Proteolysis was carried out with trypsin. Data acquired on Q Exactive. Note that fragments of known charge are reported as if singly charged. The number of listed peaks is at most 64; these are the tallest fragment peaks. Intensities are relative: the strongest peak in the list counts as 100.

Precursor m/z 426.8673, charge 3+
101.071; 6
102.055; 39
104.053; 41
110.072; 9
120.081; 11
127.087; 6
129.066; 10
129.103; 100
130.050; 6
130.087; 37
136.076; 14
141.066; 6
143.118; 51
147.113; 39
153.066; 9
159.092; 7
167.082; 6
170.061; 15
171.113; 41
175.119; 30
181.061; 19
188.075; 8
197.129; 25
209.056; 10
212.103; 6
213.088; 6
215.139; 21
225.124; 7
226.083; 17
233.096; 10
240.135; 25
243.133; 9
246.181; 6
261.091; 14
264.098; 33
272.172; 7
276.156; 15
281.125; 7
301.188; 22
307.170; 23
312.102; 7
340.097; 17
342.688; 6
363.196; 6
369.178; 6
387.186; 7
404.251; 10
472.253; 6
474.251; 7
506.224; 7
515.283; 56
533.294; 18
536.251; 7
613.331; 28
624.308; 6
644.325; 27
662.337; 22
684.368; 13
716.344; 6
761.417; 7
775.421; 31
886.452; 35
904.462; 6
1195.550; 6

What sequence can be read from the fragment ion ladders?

The precursor, m/z 426.8673 with charge state 3+, has neutral mass 1277.580 Da.

y ladder (C-terminus first), start = water + proton (19.018):
y1 147.113: +128.095 = K
y2 276.156: +129.043 = E
y3 404.251: +128.095 = K
y4 533.294: +129.043 = E
y5 662.337: +129.043 = E
y6 775.421: +113.084 = L/I
y7 904.462: +129.041 = E
MH+ - last y ion: 374.13 = residues left unassigned

Putting the steps together: <374.13>ELEEKEK. This is not a full sequence. L stands for leucine or isoleucine, which have the same mass.

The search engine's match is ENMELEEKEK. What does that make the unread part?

374.13 = ENM (calculated 374.126)
Peptide mass: 1277.581 Da (calculated).

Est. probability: 0.99
What each peak is: 102.055 = a1, 104.053 = immonium M, 129.103 = y1-18, 130.087 = y1-17, 147.113 = y1, 226.083 = b2-18, 276.156 = y2, 369.178 = EEK-18 internal, 387.186 = EEK internal, 404.251 = y3, 515.283 = y4-18, 533.294 = y4, 644.325 = y5-18, 662.337 = y5, 775.421 = y6, 886.452 = y7-18, 904.462 = y7